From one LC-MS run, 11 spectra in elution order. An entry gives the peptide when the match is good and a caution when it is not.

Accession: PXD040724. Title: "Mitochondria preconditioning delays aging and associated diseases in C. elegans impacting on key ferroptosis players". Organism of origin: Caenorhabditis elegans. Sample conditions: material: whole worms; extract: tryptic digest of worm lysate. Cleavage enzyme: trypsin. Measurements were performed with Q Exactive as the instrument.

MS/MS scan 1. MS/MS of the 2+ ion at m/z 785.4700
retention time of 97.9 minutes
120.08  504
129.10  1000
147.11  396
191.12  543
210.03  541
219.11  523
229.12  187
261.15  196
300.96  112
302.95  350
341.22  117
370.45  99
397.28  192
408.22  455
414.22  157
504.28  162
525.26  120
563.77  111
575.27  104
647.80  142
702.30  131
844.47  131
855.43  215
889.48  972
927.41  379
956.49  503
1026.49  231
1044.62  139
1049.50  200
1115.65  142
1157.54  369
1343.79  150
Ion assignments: 147.11 = y1+, 261.15 = y2+, 504.28 = y5+, 844.47 = y8+, 1044.62 = y10+, 1115.65 = y11+, 129.10 = y1-H2O+
Likeliest peptide: VKNLASLIVQGVSNK (prob. 0.90)

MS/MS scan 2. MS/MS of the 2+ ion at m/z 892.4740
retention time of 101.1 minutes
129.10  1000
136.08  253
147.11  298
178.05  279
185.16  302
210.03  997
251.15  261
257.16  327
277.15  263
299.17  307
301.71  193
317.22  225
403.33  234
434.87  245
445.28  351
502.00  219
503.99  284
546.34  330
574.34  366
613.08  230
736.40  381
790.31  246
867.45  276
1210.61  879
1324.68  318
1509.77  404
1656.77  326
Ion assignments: 147.11 = y1+, 445.28 = y4+, 736.40 = y6+, 867.45 = y7+, 1210.61 = y10+, 574.34 = b5+, 1509.77 = b13+, 129.10 = y1-H2O+, 257.16 = y2-H2O+, 546.34 = a5+, 299.17 = int(NAL), 136.08 = Imm-Y
Likeliest peptide: KFNALTLEMYQGIQK (prob. 0.90)

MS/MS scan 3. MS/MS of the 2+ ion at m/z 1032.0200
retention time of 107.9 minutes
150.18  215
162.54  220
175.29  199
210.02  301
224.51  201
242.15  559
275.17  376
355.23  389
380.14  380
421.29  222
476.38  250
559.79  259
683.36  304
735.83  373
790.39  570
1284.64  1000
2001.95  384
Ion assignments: 275.17 = y3+, 790.39 = y8+, 242.15 = b2+, 355.23 = b3+
Likeliest peptide: IQLFDGDDQLKGELTDGAK (prob. 0.60); else something else (prob. 0.40)

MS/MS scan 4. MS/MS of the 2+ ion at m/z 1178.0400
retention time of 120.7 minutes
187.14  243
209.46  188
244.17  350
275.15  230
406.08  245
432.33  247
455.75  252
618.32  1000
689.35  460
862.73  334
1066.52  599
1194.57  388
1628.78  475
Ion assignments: 244.17 = y2+, 618.32 = y5+, 689.35 = y6+, 1066.52 = y9+, 1194.57 = y10+, 1628.78 = y14+, 187.14 = a2+
Likeliest peptide: TIYGYEYDGVQFTEAPNYPK (prob. 0.90)

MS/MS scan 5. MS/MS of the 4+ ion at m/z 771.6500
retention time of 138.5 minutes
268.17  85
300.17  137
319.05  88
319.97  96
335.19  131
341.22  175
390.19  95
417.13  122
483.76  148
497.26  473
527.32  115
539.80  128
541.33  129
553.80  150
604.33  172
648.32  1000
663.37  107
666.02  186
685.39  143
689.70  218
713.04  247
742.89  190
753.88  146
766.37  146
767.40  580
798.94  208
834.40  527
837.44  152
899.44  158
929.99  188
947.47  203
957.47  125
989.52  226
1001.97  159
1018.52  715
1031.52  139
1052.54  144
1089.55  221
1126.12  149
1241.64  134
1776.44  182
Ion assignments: 335.19 = y3+, 648.32 = y6+, 834.40 = y7+, 1018.52 = y9+, 1089.55 = y10+, 685.39 = b7+, 497.26 = b10++, 553.80 = b11++, 604.33 = b12++, 798.94 = b15++, 713.04 = b20+++, 929.99 = y16-H2O++, 767.40 = p-NH3++++, 300.17 = int(IW)
Likeliest peptide: ASGKDLIGNHLTYLLFNHAAIWPTDTSK (prob. 0.90)

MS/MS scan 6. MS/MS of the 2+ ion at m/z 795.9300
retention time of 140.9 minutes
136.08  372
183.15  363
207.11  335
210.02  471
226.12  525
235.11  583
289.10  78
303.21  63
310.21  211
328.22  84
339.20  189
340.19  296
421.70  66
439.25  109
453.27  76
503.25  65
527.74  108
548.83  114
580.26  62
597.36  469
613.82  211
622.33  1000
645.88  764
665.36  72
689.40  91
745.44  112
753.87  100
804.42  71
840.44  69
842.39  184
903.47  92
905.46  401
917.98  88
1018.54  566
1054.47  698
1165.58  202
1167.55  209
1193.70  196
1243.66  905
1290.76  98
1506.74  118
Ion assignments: 745.44 = y6+, 905.46 = y7+, 1018.54 = y8+, 1243.66 = y10+, 622.33 = y10++, 235.11 = b2+, 613.82 = y10-NH3++, 207.11 = a2+, 226.12 = int(PQ), 310.21 = int(TIL-H2O), 328.22 = int(TIL), 339.20 = int(IPQ), 136.08 = Imm-Y
Likeliest peptide: AYIPQIC(+57.02)GTILWR (prob. 0.90)

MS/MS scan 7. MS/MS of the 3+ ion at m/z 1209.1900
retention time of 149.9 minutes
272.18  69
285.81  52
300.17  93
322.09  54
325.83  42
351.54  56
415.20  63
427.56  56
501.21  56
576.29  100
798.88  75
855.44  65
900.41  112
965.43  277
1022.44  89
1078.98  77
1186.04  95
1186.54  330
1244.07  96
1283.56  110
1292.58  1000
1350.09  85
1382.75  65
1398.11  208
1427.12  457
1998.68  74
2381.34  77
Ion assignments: 576.29 = y10++, 900.41 = y16++, 1022.44 = y18++, 1078.98 = y19++, 1186.04 = y21++, 1398.11 = y25++, 300.17 = b2+, 415.20 = b3+, 1283.56 = y23-NH3++, 272.18 = a2+
Likeliest peptide: LWDEDDGPDPDDVLDEGFTNNDGTFRLEGSER (prob. 0.90)

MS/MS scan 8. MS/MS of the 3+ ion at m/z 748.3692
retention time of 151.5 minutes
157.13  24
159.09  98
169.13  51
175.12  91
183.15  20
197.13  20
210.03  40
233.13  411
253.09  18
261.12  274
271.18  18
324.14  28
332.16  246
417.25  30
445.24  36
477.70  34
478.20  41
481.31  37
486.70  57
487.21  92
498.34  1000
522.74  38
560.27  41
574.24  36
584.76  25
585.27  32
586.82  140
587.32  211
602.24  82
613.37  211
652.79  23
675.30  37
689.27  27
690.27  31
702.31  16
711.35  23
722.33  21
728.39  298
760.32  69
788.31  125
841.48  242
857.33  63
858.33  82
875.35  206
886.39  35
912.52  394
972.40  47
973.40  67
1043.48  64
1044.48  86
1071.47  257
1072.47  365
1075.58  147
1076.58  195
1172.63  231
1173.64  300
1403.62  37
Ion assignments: 175.12 = y1+, 498.34 = y4+, 613.37 = y5+, 728.39 = y6+, 841.48 = y7+, 912.52 = y8+, 1075.58 = y9+, 1172.63 = y10+, 586.82 = y10++, 602.24 = b4+, 788.31 = b5+, 875.35 = b6+, 972.40 = b7+, 486.70 = b7++, 1071.47 = b8+, 584.76 = b9++, 271.18 = y2-NH3+, 481.31 = y4-NH3+, 857.33 = b6-H2O+, 477.70 = b7-H2O++, 574.24 = a4+, 760.32 = a5+, 1043.48 = a8+, 169.13 = int(PV-CO), 197.13 = int(PV), 233.13 = int(PY-CO), 253.09 = int(DH), 261.12 = int(PY), 324.14 = int(HW), 332.16 = int(PYA), 445.24 = int(PYAI), 560.27 = int(PYAID), 675.30 = int(PYAIDD), 159.09 = Imm-W, 585.27 = b9++ isotope, 1076.58 = y9+ isotope, 1173.64 = y10+ isotope
Likeliest peptide: WYDHWSPVPYAIDDPLLR (prob. 0.99)

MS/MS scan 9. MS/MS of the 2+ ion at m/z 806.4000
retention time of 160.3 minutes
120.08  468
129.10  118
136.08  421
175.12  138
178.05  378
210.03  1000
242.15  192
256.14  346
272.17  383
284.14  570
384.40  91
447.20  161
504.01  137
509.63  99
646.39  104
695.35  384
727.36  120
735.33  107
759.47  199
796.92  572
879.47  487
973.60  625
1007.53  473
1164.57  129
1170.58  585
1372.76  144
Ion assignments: 175.12 = y1+, 272.17 = y2+, 695.35 = y5+, 879.47 = y7+, 1007.53 = y8+, 1170.58 = y9+, 727.36 = y11++, 256.14 = int(PW-CO), 284.14 = int(PW), 447.20 = int(PWY), 120.08 = Imm-F, 136.08 = Imm-Y
Likeliest peptide: GTPWYQALFFEPR (prob. 0.99)

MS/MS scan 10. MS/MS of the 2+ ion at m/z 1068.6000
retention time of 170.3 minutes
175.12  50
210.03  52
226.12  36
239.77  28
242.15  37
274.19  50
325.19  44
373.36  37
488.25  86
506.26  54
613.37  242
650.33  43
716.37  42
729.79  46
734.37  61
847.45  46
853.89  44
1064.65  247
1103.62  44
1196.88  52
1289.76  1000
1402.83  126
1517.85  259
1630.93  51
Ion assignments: 175.12 = y1+, 274.19 = y2+, 613.37 = y5+, 1064.65 = y10+, 1289.76 = y12+, 1402.83 = y13+, 1517.85 = y14+, 1630.93 = y15+, 506.26 = b4+, 734.37 = b6+, 847.45 = b7+, 488.25 = b4-H2O+, 716.37 = b6-H2O+, 242.15 = int(LQ)
Likeliest peptide: YLQTIDLPQPLGALPLEVR (prob. 0.90)

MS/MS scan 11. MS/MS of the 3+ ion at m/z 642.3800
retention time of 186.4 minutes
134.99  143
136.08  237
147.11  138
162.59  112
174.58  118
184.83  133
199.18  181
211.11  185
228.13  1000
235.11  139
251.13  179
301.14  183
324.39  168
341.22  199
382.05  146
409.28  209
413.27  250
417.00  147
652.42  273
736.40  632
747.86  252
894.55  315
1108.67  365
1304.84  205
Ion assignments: 147.11 = y1+, 652.42 = y6+, 894.55 = y8+, 1108.67 = y10+, 736.40 = y13++, 228.13 = b2+, 341.22 = b3+, 211.11 = b2-NH3+, 235.11 = int(YA), 136.08 = Imm-Y
Likeliest peptide: INLIYAETIEIAHALLK (prob. 0.90)